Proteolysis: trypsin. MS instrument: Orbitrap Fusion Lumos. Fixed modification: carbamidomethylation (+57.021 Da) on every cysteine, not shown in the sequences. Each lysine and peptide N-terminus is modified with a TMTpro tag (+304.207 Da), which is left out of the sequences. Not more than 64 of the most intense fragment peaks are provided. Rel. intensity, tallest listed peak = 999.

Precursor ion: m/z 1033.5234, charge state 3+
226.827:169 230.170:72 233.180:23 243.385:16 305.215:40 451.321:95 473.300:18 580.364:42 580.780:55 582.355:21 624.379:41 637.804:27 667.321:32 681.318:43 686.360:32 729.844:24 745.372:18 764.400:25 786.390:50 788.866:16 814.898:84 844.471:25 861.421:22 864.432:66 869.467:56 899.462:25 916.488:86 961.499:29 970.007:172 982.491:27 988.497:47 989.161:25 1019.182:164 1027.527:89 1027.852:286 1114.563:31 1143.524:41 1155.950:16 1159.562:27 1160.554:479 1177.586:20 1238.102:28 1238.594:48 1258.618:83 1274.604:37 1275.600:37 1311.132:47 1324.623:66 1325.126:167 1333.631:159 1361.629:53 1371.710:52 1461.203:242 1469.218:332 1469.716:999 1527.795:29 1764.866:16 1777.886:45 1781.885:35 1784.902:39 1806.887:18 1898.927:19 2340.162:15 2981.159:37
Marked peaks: none
Likeliest peptide: unassigned